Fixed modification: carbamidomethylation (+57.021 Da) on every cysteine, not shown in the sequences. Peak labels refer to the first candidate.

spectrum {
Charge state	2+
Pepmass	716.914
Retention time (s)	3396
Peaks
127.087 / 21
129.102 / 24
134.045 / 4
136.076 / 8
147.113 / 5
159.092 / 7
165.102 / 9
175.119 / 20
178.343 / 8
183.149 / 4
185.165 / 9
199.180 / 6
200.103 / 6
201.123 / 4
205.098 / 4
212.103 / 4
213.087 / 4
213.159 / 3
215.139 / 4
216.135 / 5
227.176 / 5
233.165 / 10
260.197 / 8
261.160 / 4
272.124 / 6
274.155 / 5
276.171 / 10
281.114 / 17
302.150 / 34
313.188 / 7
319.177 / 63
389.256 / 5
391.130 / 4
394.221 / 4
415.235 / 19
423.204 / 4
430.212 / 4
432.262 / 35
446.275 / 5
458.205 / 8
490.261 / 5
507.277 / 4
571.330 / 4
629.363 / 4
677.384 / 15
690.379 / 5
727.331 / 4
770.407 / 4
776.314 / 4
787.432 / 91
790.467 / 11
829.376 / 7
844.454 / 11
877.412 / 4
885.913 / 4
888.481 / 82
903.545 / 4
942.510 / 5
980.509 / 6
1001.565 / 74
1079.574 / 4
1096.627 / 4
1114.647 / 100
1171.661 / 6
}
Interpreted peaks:
y1 175.119
y4 490.261
y6 690.379
y7 787.432
y7++ 394.221
y8 888.481
y9 1001.565
y10 1114.647
b2 319.177
b3 432.262
y7-NH3 770.407
b2-NH3 302.150
b3-NH3 415.235
b5-NH3 629.363
internal LI-CO 199.180
internal SI 201.123
internal IT 215.139
internal LI 227.176
Best match: FK[Carbamyl]LITPSILSDR
ID confidence: 70%
Competing matches: [Carbamyl]-FKLITPSILSDR - 15%
Too few site-determining ions to place the modification firmly.

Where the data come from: Sample source (organism): Arabidopsis thaliana. The sample: material: whole seedlings; time: 11 days old. The digestion used trypsin. Mass spectrometer: Orbitrap Fusion Lumos. Fragmentation method: HCD.